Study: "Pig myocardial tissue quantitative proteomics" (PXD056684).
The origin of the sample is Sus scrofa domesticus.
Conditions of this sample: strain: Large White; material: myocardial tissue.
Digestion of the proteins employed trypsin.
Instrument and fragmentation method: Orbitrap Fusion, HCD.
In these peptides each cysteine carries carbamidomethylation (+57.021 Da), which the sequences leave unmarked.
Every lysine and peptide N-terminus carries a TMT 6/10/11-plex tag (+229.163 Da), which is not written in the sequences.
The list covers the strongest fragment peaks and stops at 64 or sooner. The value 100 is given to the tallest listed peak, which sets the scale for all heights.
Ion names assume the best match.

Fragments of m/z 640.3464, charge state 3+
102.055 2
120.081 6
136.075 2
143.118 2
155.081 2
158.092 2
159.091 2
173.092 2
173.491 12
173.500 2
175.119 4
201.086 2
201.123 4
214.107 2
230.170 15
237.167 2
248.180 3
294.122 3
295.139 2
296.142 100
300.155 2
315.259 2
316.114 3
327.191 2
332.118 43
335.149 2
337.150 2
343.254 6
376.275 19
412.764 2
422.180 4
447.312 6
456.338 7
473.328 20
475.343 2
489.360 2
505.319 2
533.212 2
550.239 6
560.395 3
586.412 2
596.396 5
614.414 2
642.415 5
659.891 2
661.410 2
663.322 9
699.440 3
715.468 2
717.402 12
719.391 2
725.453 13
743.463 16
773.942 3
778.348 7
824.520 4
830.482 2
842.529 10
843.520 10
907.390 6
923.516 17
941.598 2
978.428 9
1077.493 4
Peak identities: 175.119: y1 +R; 335.149: y2 +C; 422.180: y3 +S; 550.239: y4 +Q; 663.322: y5 +I; 778.348: y6 +D; 907.390: y7 +E; 978.428: y8 +A; 1077.493: y9 +V; 343.254: b1 +L; 456.338: b2 +L; 642.415: b3 +W; 743.463: b4 +T; 842.529: b5 +V; 941.598: b6 +V; 158.092: y1-NH3; 533.212: y4-NH3; 725.453: b4-H2O; 824.520: b5-H2O; 315.259: a1; 715.468: a4; 300.155: int. VAE; 316.114: int. AED; 102.055: immonium E; 159.091: immonium W; 230.170: cleaved tag
Proposed peptide: LLWTVVAEDIQSCR
Assignment confidence: confident
Modifications: only the fixed ones
Mass error: -0.6 ppm
Share of listed intensity explained: 32%
Cleavages seen: 13 of 13
Order taken from the database: none